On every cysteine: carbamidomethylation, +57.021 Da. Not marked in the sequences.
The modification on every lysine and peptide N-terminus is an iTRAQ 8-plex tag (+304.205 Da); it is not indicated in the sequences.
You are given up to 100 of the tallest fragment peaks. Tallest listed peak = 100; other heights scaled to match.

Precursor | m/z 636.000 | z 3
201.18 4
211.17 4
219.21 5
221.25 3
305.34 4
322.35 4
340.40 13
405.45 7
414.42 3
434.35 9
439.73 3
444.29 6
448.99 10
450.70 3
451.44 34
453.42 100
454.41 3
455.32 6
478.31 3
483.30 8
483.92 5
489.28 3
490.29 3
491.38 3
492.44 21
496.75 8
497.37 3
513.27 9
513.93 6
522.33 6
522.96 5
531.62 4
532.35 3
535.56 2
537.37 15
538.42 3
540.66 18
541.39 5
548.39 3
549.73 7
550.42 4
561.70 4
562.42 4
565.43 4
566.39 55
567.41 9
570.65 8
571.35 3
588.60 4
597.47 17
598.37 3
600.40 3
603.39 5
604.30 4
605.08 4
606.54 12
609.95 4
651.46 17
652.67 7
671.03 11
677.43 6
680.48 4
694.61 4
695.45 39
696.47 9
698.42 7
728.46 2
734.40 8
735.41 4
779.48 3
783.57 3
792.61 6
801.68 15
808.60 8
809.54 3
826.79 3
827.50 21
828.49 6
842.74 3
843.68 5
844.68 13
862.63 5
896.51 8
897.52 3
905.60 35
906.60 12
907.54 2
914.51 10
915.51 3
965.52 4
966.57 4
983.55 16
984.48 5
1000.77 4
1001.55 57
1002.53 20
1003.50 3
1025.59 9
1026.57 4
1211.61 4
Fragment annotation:
* 434.35 = b_1
* 448.99 = b_5-H2O^2
* 451.44 = y_1
* 453.42 = y_5^2
* 492.44 = b_6-H2O^2
* 496.75 = y_6^2
* 540.66 = y_7^2
* 548.39 = y_2-H2O
* 566.39 = y_2
* 567.41 = y_2+i
* 597.47 = b_2 or b_8-H2O^2
* 605.08 = y_8^2
* 606.54 = b_8^2
* 671.03 = b_9^2
* 677.43 = y_3-H2O
* 680.48 = b_3-H2O
* 695.45 = y_3
* 696.47 = y_3+i
* 698.42 = b_3
* 808.60 = y_4
* 827.50 = b_4
* 828.49 = b_4+i
* 896.51 = b_5-H2O
* 897.52 = b_5-H2O+i
* 905.60 = y_5
* 906.60 = y_5+i
* 914.51 = b_5
* 915.51 = b_5+i
* 983.55 = b_6-H2O
* 984.48 = b_6-H2O+i
* 1001.55 = b_6
* 1002.53 = b_6+i
* 1211.61 = b_8
First choice: EYTESSPLEDK
Conf.: firm, 99%
Chemical formula: C69[13C]14H132N18[15N]2O30
Monoisotopic mass: 1904.9829 Da
Matched intensity: 63%
Backbone bonds with an ion: 9 of 10

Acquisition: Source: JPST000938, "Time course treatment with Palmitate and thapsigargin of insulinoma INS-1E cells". The sample is from Rattus rattus. Experimental condition: material: INS-1E insulinoma cells; strain: INS-1E. Proteolysis was carried out with trypsin. Run on LTQ Orbitrap Velos, fragmented with CID. Fragment tolerance: 0.5 m/z.